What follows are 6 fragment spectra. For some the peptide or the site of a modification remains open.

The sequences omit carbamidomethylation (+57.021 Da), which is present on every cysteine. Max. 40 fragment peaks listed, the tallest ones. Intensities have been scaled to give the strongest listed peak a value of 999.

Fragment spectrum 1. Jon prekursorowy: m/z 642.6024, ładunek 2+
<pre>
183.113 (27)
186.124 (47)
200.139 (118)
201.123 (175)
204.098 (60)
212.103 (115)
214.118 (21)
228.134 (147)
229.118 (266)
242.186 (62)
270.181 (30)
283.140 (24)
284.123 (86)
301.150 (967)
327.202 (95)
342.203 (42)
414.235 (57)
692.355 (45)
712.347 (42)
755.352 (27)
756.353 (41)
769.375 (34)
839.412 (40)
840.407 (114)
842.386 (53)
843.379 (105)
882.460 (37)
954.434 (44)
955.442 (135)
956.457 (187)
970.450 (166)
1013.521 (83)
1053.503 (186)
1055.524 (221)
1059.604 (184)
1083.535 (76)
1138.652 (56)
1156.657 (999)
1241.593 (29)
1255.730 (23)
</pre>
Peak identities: nothing assigned
Suggested sequence: none found

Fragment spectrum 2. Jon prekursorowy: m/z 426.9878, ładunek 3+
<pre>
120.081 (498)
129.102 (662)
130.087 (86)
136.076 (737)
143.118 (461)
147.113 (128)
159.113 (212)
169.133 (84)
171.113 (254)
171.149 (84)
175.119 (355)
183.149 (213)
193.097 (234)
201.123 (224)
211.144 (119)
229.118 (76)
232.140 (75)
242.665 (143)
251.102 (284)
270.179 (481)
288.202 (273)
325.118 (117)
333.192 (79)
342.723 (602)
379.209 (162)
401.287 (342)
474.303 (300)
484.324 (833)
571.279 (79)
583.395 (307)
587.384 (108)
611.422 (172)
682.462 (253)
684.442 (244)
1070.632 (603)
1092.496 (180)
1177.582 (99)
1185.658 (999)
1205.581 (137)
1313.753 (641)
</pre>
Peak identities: nothing assigned
Suggested sequence: unassigned

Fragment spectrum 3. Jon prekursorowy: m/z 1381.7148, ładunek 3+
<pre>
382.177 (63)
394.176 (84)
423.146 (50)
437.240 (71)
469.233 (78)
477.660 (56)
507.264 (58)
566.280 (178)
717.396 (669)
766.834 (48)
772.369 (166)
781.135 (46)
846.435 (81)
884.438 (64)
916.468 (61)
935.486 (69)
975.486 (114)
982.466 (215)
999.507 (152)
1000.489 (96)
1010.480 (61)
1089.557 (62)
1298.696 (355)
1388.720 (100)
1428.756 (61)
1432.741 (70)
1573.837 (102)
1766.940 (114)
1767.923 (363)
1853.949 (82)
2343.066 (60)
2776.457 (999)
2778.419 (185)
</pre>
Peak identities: 382.177 (b(3)), 394.176 (y(3)), 437.240 (int PPIE), 469.233 (int PIEE), 507.264 (y(4)), 566.280 (int PPIEE), 717.396 (y(6)), 772.369 (b(6)), 846.435 (y(7)), 975.486 (y(8)), 982.466 (b(8)-NH3), 999.507 (b(8)), 1298.696 (y(11)), 1388.720 (y(24)²⁺), 1766.940 (y(15)), 1853.949 (y(16)), 2776.457 (y(24))
Suggested sequence: AYFYNIQVPLASPPIEEPLFSPLEEPLLEEPLLCSK - fairly high, 90%
PTMs: only the fixed ones | Calculated mass: 4142.1214 Da | Precursor mass error: +0.3 ppm

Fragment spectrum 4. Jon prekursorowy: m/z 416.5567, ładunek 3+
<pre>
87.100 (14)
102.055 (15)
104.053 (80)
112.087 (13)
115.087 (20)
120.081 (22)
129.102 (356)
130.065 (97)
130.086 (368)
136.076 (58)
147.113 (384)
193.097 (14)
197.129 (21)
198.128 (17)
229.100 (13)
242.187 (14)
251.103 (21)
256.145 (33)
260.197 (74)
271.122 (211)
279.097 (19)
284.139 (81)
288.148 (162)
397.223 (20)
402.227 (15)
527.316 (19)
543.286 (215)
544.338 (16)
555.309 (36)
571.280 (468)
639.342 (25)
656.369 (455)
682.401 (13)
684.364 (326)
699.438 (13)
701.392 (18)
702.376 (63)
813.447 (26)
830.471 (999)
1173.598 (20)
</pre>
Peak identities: nothing assigned
Suggested sequence: none found

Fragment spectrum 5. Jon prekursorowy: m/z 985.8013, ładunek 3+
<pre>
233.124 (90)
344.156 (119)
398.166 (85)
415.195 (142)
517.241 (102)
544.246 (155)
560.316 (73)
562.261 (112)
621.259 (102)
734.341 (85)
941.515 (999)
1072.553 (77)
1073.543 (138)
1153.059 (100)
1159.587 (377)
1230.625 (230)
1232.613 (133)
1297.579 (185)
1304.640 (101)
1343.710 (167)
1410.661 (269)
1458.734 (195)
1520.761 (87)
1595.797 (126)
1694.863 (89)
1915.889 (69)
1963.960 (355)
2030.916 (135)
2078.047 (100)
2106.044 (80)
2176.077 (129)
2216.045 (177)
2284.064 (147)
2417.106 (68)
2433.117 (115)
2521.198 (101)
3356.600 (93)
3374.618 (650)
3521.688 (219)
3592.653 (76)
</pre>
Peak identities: nothing assigned
Suggested sequence: none found

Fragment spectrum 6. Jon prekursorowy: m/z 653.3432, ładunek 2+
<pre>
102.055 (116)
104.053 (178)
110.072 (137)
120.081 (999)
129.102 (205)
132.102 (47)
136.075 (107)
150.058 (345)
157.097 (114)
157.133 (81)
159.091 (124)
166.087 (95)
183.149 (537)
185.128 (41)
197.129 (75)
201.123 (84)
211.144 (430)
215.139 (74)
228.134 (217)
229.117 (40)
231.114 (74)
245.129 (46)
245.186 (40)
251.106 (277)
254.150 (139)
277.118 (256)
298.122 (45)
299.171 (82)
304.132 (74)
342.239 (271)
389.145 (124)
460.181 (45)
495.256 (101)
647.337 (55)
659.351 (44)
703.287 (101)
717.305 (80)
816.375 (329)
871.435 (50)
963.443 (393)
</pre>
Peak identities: nothing assigned
Suggested sequence: not identified

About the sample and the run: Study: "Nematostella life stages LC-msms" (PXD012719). The sample was prepared from Nematostella vectensis. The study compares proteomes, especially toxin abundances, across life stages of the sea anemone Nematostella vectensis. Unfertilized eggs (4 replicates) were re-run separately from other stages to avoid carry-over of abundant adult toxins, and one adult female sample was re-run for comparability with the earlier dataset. Eggs dejellied with cysteine; lysis in 8 M urea/ammonium bicarbonate, DTT/iodoacetamide, trypsin digestion, C18 StageTip desalting; nanoUHPLC 180-min gradient on 50 cm PepMap C18, Q Exactive Plus, data-dependent top-15 HCD. Digested with trypsin. Peaks come from MaxQuant's processed lists, in which most multiply charged fragments are given as 1+.